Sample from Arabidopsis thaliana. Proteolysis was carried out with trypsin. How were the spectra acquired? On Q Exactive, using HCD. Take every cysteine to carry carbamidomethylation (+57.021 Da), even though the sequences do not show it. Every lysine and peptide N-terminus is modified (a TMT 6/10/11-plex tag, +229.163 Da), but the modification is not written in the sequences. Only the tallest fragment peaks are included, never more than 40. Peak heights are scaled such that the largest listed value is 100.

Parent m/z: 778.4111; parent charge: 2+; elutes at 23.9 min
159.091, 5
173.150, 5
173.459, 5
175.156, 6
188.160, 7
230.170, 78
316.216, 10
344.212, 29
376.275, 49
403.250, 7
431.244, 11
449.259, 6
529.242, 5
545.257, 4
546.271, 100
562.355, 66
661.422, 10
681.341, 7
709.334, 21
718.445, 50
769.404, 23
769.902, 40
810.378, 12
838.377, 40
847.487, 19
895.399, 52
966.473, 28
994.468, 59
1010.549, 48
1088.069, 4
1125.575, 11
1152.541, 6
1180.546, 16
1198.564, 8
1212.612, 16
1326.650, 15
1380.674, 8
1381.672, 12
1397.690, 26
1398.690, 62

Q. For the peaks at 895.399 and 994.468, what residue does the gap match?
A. The gap amounts to 99.069; the matching residue is valine (V) at residue mass 99.068.

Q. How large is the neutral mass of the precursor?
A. From (m/z − 1.00728) × 2 we get 1554.808 Da.

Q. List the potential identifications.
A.
* NSDYEGVWK (prob. 99%)

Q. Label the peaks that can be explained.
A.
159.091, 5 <imm. W>
173.150, 5 <n/a>
173.459, 5 <n/a>
175.156, 6 <n/a>
188.160, 7 <n/a>
230.170, 78 <tag ion>
316.216, 10 <a1>
344.212, 29 <b1>
376.275, 49 <y1>
403.250, 7 <a2>
431.244, 11 <b2>
449.259, 6 <n/a>
529.242, 5 <b3-NH3>
545.257, 4 <n/a>
546.271, 100 <b3>
562.355, 66 <y2>
661.422, 10 <y3>
681.341, 7 <a4>
709.334, 21 <b4>
718.445, 50 <y4>
769.404, 23 <parent-H2O 2+>
769.902, 40 <parent-NH3 2+>
810.378, 12 <a5>
838.377, 40 <b5>
847.487, 19 <y5>
895.399, 52 <b6>
966.473, 28 <a7>
994.468, 59 <b7>
1010.549, 48 <y6>
1088.069, 4 <n/a>
1125.575, 11 <y7>
1152.541, 6 <n/a>
1180.546, 16 <b8>
1198.564, 8 <n/a>
1212.612, 16 <y8>
1326.650, 15 <n/a>
1380.674, 8 <n/a>
1381.672, 12 <n/a>
1397.690, 26 <n/a>
1398.690, 62 <n/a>

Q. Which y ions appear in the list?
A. y1, y2, y3, y4, y5, y6, y7 and y8.

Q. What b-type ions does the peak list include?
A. b1, b2, b3, b4, b5, b6, b7 and b8.

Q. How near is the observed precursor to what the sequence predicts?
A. The error is -0.5 ppm relative to the theoretical m/z of 778.4115.